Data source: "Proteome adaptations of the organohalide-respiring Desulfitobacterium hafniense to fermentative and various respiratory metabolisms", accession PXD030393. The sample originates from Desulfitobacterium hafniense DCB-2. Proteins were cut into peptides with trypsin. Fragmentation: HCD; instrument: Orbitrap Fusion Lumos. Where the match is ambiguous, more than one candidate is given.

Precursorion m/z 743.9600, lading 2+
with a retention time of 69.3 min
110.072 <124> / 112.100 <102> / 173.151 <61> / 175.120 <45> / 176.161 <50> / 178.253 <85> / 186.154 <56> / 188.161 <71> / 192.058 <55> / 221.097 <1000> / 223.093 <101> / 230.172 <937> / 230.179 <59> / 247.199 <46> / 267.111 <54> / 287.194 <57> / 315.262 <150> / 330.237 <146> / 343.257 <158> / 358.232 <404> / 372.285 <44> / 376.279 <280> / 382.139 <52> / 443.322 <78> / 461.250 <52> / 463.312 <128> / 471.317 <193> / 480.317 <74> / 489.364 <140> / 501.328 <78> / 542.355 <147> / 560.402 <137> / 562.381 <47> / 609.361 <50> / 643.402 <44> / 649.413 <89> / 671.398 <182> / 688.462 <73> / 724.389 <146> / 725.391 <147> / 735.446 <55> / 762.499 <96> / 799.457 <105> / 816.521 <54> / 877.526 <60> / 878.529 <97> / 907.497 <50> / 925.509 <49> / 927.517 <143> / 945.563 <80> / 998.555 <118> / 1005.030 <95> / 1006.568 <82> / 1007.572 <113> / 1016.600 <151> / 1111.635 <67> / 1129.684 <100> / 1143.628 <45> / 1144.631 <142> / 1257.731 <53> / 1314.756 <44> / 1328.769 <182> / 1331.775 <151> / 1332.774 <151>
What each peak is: 230.172 -> cleaved tag, 358.232 -> b1, 376.279 -> y1, 471.317 -> b2, 671.398 -> b4, 1016.600 -> y7, 542.355 -> b3, 330.237 -> a1, 927.517 -> b6, 489.364 -> y2, 560.402 -> y3, 998.555 -> b7, 799.457 -> b5, 1129.684 -> y8, 945.563 -> y6, 443.322 -> a2, 688.462 -> y4, 1111.635 -> b8, 735.446 -> parent-NH3++, 816.521 -> y5, 643.402 -> a4
Shortlist:
* (tmt)-QIAEQQALK(tmt) [99%]
Modified residues: a TMT 6/10/11-plex tag on the N-terminus and a TMT 6/10/11-plex tag on K9; Precursor mass error: +9.0 ppm; Protein's organism: Desulfitobacterium hafniense
Another precursor seems to contribute: (tmt)-IHEDLSVSK(tmt)/2 at m/z 743.44, with 463.312 -> y2, 480.317 -> b2, 562.381 -> y3, 609.361 -> b3, 649.413 -> y4, 724.389 -> b4, 762.499 -> y5, 877.526 -> y6, 1006.568 -> y7, 1143.628 -> y8